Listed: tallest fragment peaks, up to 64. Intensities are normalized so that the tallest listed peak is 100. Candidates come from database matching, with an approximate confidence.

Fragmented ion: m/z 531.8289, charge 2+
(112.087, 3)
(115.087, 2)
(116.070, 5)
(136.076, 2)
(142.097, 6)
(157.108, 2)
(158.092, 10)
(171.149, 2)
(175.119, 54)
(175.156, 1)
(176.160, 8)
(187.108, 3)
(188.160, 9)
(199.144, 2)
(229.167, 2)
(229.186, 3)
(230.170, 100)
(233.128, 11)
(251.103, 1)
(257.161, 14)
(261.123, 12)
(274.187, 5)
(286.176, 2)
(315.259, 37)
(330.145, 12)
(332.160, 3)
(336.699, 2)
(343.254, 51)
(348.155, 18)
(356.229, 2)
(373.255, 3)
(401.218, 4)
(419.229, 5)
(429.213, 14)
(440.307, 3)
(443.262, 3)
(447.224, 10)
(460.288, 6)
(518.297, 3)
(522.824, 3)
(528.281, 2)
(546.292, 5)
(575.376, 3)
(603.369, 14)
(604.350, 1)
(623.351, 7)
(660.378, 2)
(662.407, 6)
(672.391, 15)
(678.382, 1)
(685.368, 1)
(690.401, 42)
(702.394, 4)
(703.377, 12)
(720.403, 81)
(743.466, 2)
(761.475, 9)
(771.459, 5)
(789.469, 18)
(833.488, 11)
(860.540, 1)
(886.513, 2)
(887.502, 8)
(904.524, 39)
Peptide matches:
#1 (+229.16)-LPYSVVR (confidence 50%)
#2 (+229.16)-IPYSVVR (confidence 50%)
These differ only by I and L, which have the same mass.
Marked peaks for the first candidate: 112.087 = R-NH3 immonium; 136.076 = Y immonium; 157.108 = y_1-H2O+; 158.092 = y_1-NH3+; 171.149 = int VV-CO; 175.119 = y_1+; 187.108 = int SV; 199.144 = int VV; 230.170 = whole tag; 233.128 = int PY-CO; 251.103 = int YS; 257.161 = y_2-NH3+; 261.123 = int PY; 274.187 = y_2+; 286.176 = int SVV; 315.259 = a_1+; 330.145 = int PYS-H2O; 343.254 = b_1+; 348.155 = int PYS; 356.229 = y_3-NH3+; 373.255 = y_3+; 440.307 = b_2+; 443.262 = y_4-NH3+; 447.224 = int PYSV; 460.288 = y_4+; 522.824 = precursor-H2O++; 546.292 = int PYSVV; 575.376 = a_3+; 603.369 = b_3+; 623.351 = y_5+; 662.407 = a_4+; 672.391 = b_4-H2O+; 690.401 = b_4+; 702.394 = y_6-H2O+; 703.377 = y_6-NH3+; 720.403 = y_6+; 761.475 = a_5+; 771.459 = b_5-H2O+; 789.469 = b_5+

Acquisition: Sample species: Homo sapiens. Conditions of this sample: material: secretome (cell culture supernatant). Protease used: trypsin. The data come from Q Exactive.